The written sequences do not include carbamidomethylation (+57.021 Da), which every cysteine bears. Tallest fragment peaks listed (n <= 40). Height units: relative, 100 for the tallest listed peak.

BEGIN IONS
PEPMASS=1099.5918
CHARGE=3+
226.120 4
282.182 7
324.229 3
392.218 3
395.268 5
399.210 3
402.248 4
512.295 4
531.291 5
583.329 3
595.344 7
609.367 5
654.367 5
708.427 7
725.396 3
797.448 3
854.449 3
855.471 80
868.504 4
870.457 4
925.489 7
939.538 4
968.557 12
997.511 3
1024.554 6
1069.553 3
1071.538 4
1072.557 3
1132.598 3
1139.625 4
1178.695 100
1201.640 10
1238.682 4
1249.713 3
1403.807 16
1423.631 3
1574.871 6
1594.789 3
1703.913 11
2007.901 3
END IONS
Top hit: LTPGMLLAAAEAVAGQVEGGGPGAPLLPQVENLR, good
PTMs: none
Chemical formula: C145H242N40O45S
Monoisotopic mass: 3295.7598 Da
Mass error: -1.9 ppm
Cleavages seen: 12 of 33
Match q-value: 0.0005
Protein match: NAD-dependent malic enzyme 2 (maeA, A0ABY3Z7E7)
Protein positions: 486-519
Protein's organism: Streptomyces rimosus
Peaks accounted for:
226.120: int PQ
282.182: int APL
324.229: int PLL
395.268: int APLL
399.210: int PGML
402.248: y3
512.295: int PGMLL
531.291: y4
583.329: int PGMLLA
855.471: y7
868.504: b9
939.538: b10
968.557: y8
1139.625: b12
1178.695: y10
1238.682: b13
1403.807: y13
1574.871: y16
1703.913: y17

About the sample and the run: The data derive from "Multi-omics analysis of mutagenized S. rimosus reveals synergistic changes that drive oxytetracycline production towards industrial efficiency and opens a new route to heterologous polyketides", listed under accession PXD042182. Organism: Streptomyces rimosus subsp. rimosus. The protein sample was treated with trypsin for digestion. The measurements were made on Q Exactive HF. Fragments with a clear isotope pattern were recalculated as singly charged ions.